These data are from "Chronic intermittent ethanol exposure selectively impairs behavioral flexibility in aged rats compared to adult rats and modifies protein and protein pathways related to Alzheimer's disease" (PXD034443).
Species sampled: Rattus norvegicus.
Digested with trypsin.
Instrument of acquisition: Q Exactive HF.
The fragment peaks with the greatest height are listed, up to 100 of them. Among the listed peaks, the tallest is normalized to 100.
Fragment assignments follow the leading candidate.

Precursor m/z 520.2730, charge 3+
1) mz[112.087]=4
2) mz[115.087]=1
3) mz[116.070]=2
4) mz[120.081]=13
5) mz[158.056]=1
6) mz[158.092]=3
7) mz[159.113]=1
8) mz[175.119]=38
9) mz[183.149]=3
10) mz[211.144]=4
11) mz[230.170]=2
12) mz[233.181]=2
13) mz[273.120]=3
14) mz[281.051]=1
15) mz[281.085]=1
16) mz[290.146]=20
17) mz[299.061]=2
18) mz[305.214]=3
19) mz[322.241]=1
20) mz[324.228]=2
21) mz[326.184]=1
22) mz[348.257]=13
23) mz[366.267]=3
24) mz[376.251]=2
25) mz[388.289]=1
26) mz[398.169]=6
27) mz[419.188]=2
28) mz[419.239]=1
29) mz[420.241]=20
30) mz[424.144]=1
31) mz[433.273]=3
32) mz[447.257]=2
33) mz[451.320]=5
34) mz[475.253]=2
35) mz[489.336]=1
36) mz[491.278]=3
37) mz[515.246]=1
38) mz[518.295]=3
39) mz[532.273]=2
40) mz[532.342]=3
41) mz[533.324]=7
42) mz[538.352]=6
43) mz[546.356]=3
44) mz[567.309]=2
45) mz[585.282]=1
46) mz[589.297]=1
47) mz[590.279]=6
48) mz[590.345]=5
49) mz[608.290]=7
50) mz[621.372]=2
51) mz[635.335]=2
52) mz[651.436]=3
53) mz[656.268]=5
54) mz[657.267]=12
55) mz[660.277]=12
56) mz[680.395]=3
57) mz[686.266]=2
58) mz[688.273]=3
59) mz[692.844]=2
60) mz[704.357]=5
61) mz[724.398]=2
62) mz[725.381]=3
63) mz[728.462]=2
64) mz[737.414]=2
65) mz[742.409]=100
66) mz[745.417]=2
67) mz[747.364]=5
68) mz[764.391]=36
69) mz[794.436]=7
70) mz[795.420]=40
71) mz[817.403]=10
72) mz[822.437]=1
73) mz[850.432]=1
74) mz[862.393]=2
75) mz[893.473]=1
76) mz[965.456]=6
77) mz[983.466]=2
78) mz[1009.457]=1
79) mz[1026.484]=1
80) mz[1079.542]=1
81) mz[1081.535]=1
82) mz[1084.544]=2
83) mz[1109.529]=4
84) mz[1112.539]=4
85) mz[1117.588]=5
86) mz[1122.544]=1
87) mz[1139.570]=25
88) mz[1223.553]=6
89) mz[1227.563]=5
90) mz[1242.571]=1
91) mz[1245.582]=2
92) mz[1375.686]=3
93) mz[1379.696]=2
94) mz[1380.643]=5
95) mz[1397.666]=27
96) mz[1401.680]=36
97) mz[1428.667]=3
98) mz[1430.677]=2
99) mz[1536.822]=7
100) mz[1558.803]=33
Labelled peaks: 175.119: y1 +R; 290.146: y2 +D; 419.188: y3 +E; 532.273: y4 +I; 742.409: y6 +PI; 1026.484: y8 +FD[Cation:Na]; 1139.570: y9 +L; 420.241: b1 +[TMTpro]-D; 533.324: b2 +L; 680.395: b3 +F; 817.403: b4 +D[Cation:Na]; 158.092: y1-NH3; 273.120: y2-NH3; 515.246: y4-NH3; 724.398: y6-H2O; 725.381: y6-NH3; 862.393: y7-NH3; 1009.457: y8-NH3; 1122.544: y9-NH3; 1558.803: prec; 324.228: internal-PII; 398.169: internal-LFD[Cation:Na]; 112.087: Imm-R-NH3; 120.081: Imm-F; 305.214: cleaved tag
Top hit: [TMTpro]-DLFDPIIEDR and a sodium ion in place of a proton (+21.982 Da), position not fixed by the fragments (90%)
Neutral mass: 1557.797 Da